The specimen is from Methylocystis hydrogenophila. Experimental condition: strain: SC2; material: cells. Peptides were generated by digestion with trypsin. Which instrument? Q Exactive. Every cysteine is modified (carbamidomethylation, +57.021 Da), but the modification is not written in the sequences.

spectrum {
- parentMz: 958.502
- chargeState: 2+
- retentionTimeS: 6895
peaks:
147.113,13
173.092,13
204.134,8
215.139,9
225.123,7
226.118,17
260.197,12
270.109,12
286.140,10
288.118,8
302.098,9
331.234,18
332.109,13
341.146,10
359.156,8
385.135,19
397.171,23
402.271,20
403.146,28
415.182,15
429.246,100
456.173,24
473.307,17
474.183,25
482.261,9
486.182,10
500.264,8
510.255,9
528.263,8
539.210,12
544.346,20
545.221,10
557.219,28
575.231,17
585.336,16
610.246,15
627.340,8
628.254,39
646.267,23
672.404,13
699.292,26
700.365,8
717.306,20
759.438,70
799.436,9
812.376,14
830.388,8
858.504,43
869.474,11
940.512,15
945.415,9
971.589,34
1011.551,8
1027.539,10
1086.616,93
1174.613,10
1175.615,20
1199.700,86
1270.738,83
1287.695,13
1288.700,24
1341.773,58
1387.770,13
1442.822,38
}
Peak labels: 147.113 y1, 260.197 y2, 331.234 y3, 402.271 y4, 473.307 y5, 544.346 y6, 672.404 y7, 759.438 y8, 858.504 y9, 971.589 y10, 1086.616 y11, 1199.700 y12, 1270.738 y13, 1341.773 y14, 1442.822 y15, 173.092 b2, 288.118 b3, 403.146 b4, 474.183 b5, 575.231 b6, 646.267 b7, 717.306 b8, 830.388 b9, 945.415 b10, 270.109 b3-H2O, 385.135 b4-H2O, 456.173 b5-H2O, 557.219 b6-H2O, 628.254 b7-H2O, 699.292 b8-H2O, 812.376 b9-H2O, 302.098 int. DDA, 332.109 int. TDD, 359.156 int. DATA
Interpretation: ATDDATAALDLVSQAAAAIK
Match probability: 99%
Other possibilities: none
Mods: none; Elemental formula: C81H138N22O31; Monoisotopic mass: 1914.9898 Da; Intensity explained: 68%; Cleavages seen: 18 of 19
Likely interfering peptide: ELGDIVLFDIVDGVPQGK (2+), giving 204.134 y2, 415.182 b4, 429.246 y4, 528.263 b5, 585.336 y6, 700.365 y7, 799.436 y8, 1027.539 y10, 1174.613 y11, 1287.695 y12